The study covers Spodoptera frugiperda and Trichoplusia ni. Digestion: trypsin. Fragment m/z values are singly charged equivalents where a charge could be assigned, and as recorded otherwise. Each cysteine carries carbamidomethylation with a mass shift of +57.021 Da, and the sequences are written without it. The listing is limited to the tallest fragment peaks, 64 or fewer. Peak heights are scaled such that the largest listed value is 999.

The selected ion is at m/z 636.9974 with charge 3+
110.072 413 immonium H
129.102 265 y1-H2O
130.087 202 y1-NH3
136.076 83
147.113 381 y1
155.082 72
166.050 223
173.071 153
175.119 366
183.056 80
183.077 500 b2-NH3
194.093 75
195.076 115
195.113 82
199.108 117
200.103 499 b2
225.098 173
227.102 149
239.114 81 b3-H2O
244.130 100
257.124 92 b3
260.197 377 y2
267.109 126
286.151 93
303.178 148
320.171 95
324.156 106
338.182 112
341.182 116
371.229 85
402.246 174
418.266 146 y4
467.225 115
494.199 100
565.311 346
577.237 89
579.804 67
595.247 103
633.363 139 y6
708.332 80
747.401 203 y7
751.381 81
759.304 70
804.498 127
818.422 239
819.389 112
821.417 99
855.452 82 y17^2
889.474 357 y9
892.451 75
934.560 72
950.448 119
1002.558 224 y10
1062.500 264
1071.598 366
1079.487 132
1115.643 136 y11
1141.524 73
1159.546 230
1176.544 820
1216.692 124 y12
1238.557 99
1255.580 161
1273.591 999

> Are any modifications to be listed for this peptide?
No modifications to list.

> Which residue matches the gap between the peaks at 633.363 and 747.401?
Gap: 114.038 | Match: asparagine (N) | Residue mass: 114.043

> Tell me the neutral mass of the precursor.
Neutral mass = 3 × (m/z − 1.00728) = 1907.970 Da.

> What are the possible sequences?
#1 AQGPDSHTLLAANSQGTIK, probability 99%

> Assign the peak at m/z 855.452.
m/z 855.452 is labelled y17^2, which refers to the last 17 residues (GPDSHTLLAANSQGTIK), charge 2+.